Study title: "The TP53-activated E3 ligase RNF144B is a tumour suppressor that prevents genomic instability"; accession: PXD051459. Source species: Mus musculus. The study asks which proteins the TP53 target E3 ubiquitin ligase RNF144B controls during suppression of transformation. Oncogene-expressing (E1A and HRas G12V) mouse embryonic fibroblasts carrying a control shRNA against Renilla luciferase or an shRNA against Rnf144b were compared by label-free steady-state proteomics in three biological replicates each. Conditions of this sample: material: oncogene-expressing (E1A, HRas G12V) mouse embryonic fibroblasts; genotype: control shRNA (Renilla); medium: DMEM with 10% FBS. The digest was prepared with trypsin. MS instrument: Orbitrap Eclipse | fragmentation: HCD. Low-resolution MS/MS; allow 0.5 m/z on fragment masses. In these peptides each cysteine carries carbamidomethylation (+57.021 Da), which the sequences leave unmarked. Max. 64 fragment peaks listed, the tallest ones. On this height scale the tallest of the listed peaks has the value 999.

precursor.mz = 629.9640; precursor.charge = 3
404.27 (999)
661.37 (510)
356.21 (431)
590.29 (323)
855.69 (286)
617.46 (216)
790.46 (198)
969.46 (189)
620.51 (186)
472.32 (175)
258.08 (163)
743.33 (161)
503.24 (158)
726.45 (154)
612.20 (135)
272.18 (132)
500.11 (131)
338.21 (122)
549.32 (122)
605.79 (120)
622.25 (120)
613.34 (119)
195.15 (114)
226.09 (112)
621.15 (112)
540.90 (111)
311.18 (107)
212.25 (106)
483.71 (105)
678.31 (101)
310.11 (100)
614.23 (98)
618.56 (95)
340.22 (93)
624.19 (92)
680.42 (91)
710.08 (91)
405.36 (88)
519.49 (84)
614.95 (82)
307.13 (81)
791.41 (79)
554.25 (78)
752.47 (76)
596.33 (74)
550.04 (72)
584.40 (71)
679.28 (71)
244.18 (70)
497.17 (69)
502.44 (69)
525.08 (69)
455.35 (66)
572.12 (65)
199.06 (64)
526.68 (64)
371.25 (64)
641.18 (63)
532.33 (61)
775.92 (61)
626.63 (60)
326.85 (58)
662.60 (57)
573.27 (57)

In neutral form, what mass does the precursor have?
Subtract 1.00728 from the m/z and multiply the result by 3: 1886.870 Da.

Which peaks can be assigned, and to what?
{"y2": 307.13, "b3-H2O": 338.21, "b3": 356.21, "y3": 404.27, "y3+i": 405.36, "y4": 503.24, "b10-H2O²⁺": 540.90, "b10²⁺": 550.04, "b5": 554.25, "y5": 590.29, "prec-H2O³⁺": 624.19, "y6": 661.37, "b7": 726.45, "b14²⁺": 743.33, "y7": 790.46, "b9": 969.46}

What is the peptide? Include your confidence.
KVQPTGDENEEASVPCK 99%

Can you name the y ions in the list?
y2, y3, y4, y5, y6 and y7.